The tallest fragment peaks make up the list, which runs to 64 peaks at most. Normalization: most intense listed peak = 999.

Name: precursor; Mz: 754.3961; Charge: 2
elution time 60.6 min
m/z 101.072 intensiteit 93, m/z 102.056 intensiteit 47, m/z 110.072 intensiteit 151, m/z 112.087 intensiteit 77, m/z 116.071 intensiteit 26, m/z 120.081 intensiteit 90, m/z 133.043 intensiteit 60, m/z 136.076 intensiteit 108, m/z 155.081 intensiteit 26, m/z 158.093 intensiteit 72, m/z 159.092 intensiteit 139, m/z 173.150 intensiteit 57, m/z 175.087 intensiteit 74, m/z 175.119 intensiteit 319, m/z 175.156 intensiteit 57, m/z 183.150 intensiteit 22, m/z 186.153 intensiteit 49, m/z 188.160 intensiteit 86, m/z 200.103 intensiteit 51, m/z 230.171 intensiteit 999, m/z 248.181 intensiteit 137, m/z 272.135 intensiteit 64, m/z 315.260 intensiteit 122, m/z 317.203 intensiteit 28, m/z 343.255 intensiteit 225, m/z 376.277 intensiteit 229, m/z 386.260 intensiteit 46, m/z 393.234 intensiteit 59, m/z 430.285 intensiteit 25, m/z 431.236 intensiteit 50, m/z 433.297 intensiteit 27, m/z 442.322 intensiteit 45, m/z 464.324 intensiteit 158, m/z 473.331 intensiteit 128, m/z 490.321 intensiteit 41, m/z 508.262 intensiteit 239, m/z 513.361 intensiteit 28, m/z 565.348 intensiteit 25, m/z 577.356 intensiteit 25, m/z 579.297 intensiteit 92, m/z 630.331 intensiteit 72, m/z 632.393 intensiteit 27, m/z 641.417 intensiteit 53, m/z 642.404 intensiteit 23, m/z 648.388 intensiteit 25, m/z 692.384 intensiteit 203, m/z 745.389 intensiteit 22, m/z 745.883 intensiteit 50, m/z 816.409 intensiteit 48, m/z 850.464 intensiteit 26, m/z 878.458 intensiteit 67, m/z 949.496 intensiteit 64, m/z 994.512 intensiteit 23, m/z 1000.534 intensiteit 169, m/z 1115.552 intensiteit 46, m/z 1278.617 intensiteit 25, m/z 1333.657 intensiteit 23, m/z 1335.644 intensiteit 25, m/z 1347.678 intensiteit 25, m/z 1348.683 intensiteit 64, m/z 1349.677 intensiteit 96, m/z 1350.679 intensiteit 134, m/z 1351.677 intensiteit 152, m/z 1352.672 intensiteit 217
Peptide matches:
  [+229.1629]-YDALWAQAANR 99%
Calculated monoisotopic mass: 1506.7782 Da; Matched intensity: 51%; Bonds covered: 8 of 10; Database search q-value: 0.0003; Taxon: Oreochromis niloticus; Precursor neutral mass: 1506.778 Da; Residues the ladder does not order: A8-N10
Marked peaks:
* 101.072 = immonium Q
* 112.087 = immonium R-NH3
* 136.076 = immonium Y
* 158.093 = y1-NH3
* 159.092 = immonium W
* 175.119 = y1
* 230.171 = intact tag
* 272.135 = y2-NH3
* 393.234 = b1
* 431.236 = y4
* 508.262 = b2
* 579.297 = b3
* 630.331 = y6
* 692.384 = b4
* 745.389 = precursor-H2O^2
* 745.883 = precursor-NH3^2
* 816.409 = y7
* 850.464 = a5
* 878.458 = b5
* 949.496 = b6
* 1000.534 = y9
* 1115.552 = y10
* 1333.657 = b10

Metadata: Taxon: Oreochromis niloticus niloticus. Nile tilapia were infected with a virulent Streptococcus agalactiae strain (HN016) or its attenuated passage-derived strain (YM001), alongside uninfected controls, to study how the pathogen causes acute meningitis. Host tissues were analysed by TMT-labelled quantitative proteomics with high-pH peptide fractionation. Sample conditions: fraction: 5. Cleaved with trypsin. The peptide ions were fragmented by HCD; the mass spectrometer was Q Exactive.